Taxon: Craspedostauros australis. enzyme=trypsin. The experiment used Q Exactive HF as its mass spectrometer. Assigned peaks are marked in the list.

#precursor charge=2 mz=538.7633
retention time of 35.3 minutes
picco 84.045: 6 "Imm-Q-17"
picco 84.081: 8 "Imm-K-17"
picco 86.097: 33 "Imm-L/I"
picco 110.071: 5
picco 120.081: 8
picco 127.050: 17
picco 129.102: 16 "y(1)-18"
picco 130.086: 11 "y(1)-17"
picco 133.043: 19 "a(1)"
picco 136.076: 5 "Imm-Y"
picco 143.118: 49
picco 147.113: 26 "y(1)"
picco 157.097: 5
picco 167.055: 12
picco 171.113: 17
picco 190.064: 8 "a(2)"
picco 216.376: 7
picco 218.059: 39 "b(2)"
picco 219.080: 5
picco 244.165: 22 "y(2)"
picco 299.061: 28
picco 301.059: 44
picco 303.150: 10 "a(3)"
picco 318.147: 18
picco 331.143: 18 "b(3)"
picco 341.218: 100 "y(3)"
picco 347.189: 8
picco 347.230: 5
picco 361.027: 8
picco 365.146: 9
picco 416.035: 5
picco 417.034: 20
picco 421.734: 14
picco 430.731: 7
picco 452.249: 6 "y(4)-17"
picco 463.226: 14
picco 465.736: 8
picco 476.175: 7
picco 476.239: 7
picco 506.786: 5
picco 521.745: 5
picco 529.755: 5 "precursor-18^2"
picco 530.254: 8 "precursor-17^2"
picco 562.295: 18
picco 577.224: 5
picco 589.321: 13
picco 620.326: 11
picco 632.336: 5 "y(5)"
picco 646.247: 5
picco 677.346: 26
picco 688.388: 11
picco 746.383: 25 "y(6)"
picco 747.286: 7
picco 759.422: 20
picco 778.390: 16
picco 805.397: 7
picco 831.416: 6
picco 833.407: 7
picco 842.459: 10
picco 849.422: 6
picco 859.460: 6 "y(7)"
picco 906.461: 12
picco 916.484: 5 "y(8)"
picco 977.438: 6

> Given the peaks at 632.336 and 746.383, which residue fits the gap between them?
Spacing 114.047 -> asparagine (N), residue mass 114.043.

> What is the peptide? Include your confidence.
C(cam)GINYQPPK 99%